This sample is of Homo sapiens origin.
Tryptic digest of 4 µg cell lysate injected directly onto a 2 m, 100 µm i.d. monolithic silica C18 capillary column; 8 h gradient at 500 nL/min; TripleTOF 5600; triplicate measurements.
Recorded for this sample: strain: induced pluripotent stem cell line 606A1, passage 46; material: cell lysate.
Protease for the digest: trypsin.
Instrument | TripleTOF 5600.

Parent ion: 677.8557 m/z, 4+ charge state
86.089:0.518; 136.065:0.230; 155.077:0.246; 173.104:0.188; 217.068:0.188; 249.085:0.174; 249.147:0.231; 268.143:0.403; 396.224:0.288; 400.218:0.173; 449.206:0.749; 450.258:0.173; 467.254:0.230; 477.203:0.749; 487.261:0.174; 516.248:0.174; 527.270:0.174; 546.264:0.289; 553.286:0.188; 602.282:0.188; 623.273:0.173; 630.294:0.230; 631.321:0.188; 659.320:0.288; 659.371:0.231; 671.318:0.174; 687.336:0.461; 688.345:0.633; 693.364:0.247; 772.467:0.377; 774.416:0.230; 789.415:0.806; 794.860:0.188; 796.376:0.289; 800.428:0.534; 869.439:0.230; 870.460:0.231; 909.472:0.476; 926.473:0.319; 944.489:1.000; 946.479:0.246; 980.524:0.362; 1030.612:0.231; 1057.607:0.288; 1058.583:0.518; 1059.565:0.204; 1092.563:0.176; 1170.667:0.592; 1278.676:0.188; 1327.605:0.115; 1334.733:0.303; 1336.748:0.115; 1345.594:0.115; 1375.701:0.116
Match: (pyro)-QVEHPLLSGLLYPGLQALDEEYLK
Chance of being right: 90%
Next best: none
Chemical formula: C126H194N28O38
Mass error: -6.3 ppm
Explained intensity: 43%
Bond coverage: 9 of 23
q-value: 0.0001
Protein's organism: Homo sapiens
Measured neutral mass: 2707.394 Da
Annotation:
m/z 944.49: b9
m/z 477.20: b4
m/z 688.35: y12^2+
m/z 1170.67: b11
m/z 800.43: b7
m/z 909.47: y7
m/z 687.34: b6
m/z 268.14: y4-NH3^2+
m/z 926.47: b9-H2O
m/z 546.26: y9-NH3^2+
m/z 796.38: y6
m/z 396.22: int. PGLQ
m/z 946.48: y17-NH3^2+
m/z 869.44: b8-H2O
m/z 1059.57: y19-NH3^2+
m/z 631.32: y11-NH3^2+
m/z 1278.68: y11
m/z 1375.70: y12